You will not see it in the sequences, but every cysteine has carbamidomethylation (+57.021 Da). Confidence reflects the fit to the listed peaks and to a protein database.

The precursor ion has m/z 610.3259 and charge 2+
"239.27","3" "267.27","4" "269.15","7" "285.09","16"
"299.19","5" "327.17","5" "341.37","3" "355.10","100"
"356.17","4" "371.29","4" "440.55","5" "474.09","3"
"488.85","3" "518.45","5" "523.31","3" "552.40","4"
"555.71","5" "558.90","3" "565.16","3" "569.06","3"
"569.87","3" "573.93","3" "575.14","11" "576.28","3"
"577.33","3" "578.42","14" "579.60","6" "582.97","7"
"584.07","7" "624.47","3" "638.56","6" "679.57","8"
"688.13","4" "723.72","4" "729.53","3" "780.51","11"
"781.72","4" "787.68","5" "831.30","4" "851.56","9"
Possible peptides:
#1 IAALATTGQM[+15.9949]AR | 90%
Modifications: oxidation on M10 | Theoretical neutral mass: 1218.6391 Da | Precursor mass error: -1.5 ppm | Matched intensity: 19% | Measured neutral mass: 1218.637 Da | Residues the ladder does not order: I1-L4, G8-R12
Fragment ions: 341.37 a4; 440.55 b5; 578.42 y5; 579.60 y5 M+1; 624.47 b7-H2O; 679.57 y6; 780.51 y7; 851.56 y8

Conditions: organism=Gallus gallus. Sample conditions: strain: Lohmann Tradition laying hens; material: egg vitelline membrane; time: 28 days storage; treatment: storage at 20 °C. Proteolytic enzyme: trypsin. Instrument for these spectra: LTQ Orbitrap Velos. Low-resolution MS/MS; allow 0.5 m/z on fragment masses.